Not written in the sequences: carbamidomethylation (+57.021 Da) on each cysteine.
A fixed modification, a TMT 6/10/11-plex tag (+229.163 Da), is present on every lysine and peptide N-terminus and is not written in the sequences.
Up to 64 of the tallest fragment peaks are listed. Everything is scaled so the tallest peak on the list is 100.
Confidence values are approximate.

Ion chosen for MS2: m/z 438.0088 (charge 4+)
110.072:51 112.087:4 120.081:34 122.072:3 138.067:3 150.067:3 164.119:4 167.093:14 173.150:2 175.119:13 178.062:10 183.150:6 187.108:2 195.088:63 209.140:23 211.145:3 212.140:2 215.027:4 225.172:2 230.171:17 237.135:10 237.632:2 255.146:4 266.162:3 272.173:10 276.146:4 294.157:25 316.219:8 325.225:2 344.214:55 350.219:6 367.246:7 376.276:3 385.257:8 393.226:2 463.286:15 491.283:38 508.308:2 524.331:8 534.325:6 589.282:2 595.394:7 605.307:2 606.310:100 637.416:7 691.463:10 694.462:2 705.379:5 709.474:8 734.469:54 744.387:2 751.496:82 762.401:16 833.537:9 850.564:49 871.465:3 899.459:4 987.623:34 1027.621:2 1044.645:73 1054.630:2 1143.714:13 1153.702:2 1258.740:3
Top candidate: NFDVGHVPIRLPR
P(correct): 99%
Molecular formula: C77[13C]4H130N23[15N]O19; Theoretical neutral mass: 1748.0049 Da; Mass error: +0.7 ppm; Cleavages seen: 10 of 12; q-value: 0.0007; Source protein: Methionine aminopeptidase 2 (METAP2, P50579); Location: 386-398; Neutral mass: 1748.006 Da; Order taken from the database: P8-R10
Peak labels: 606.310 b3, 751.496 y6, 1044.645 y9, 195.088 internal-GH, 344.214 b1, 734.469 y6-NH3, 110.072 H immonium, 850.564 y7, 491.283 b2, 120.081 F immonium, 987.623 y8, 294.157 internal-VGH, 209.140 internal-HV-CO, 230.171 cleaved tag, 762.401 b5, 463.286 a2, 167.093 internal-GH-CO, 1143.714 y10, 175.119 y1, 237.135 internal-HV, 272.173 y2, 833.537 y7-NH3, 524.331 y4-NH3, 385.257 y3, 316.219 a1, 367.246 y3-H2O, 637.416 y5-NH3, 183.150 internal-PI-CO, 705.379 b4, 112.087 R-NH3 immonium, 255.146 y2-NH3, 899.459 b6, 1258.740 y11, 211.145 internal-PI, 871.465 a6, 589.282 b3-NH3, 744.387 b5-H2O, 1027.621 y9-NH3, 393.226 internal-VGHV

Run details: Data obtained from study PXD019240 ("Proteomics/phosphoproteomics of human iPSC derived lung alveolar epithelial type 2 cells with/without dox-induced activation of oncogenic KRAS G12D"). Organism(s): Homo sapiens. Sample conditions: strain: iPSC line with NKX2-1 GFP and SFTPC tdTomato reporters; material: iPSC-derived alveolar epithelial type 2 cells; genotype: doxycycline-inducible KRAS G12D in AAVS1; extract: whole proteome; tmt mix: doxycycline vs vehicle. Digestion of the proteins employed trypsin. For these measurements the instrument was Q Exactive HF-X. Fragments with a clear isotope pattern were recalculated as singly charged ions.